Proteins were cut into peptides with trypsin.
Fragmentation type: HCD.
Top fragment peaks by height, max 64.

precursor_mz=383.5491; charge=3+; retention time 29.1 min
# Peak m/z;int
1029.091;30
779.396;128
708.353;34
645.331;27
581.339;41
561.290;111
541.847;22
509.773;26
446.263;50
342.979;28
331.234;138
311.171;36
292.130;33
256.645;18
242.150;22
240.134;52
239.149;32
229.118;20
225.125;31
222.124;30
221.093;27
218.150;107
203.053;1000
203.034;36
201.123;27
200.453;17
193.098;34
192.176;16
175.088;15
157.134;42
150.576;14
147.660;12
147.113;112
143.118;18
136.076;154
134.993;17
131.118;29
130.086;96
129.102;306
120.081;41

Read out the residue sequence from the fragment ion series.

The precursor is at m/z 383.5491, its charge is 3+, and its neutral mass is 1147.625 Da.

For the y series, read from the C-terminus and start from water plus a proton (19.018):
y1 147.113: +128.095 = K
y2 218.150: +71.037 = A
y3 331.234: +113.084 = L/I
y4 446.263: +115.029 = D
y5 561.290: +115.027 = D
y6 708.353: +147.063 = F
y7 779.396: +71.043 = A
Remainder from the last y ion to MH+: 369.24 = residues left unassigned

Combined: <369.24>AFDDLAK. These steps give only the mass of each gap. L = Leu or Ile.

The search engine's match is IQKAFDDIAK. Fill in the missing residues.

- IQK: calculated 369.238, observed 369.24
Its calculated mass is 1147.624 Da, and the precursor gives 1147.625.

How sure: 0.99
Assignments: 120.081 -> immonium F | 129.102 -> y1-H2O | 130.086 -> y1-NH3 | 147.113 -> y1 | 201.123 -> y2-NH3 | 218.150 -> y2 | 225.125 -> b2-NH3 | 242.150 -> b2 | 331.234 -> y3 | 446.263 -> y4 | 561.290 -> y5 | 708.353 -> y6 | 779.396 -> y7